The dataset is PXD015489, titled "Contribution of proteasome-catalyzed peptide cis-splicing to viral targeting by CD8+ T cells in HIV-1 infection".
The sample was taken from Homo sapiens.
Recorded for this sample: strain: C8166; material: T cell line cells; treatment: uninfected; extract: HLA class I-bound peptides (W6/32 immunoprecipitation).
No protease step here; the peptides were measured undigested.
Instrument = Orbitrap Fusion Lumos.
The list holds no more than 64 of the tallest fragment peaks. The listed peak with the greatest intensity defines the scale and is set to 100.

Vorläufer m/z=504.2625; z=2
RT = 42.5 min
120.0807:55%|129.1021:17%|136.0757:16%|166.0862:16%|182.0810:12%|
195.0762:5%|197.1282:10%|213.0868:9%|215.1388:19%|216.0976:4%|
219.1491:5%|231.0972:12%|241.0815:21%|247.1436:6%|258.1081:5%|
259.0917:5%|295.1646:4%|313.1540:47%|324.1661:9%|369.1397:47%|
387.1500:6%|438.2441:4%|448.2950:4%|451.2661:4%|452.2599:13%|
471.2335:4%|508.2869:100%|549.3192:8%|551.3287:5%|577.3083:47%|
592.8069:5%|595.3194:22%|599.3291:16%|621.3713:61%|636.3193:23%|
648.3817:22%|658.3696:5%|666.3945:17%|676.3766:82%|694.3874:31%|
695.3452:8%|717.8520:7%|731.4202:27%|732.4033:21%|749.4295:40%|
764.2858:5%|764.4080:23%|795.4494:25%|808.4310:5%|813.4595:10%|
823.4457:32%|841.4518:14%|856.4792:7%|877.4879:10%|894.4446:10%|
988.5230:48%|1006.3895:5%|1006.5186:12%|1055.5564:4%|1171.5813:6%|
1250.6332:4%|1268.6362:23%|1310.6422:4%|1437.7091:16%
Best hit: EEQLGRLY
Confidence: 99%
Theoretical neutral mass: 1006.5084 Da; Precursor mass error: +2.1 ppm; Matched intensity: 31%; Cleavages seen: 6 of 7; Protein match: Spermine synthase (SMS, P52788); Taxon: Homo sapiens; Observed mass: 1006.510 Da; Stretches of unproven order: none
Ion assignments: y4 at 508.2869, y5 at 621.3713, b3-18 at 369.1397, y6 at 749.4295, y6-17 at 732.4033, b2-18 at 241.0815, imm Y at 136.0757, y1 at 182.0810, a2 at 231.0972, b6-18 at 695.3452, b3 at 387.1500, b7-18 at 808.4310, b2 at 259.0917, y2 at 295.1646, y3 at 451.2661
Further peaks fit a co-eluting peptide: EIKSHVFF (2+, m/z 503.77): y1 at 166.0862, y2 at 313.1540, b5 at 595.3194, b6 at 694.3874, y6 at 764.4080, b7 at 841.4518, y7 at 877.4879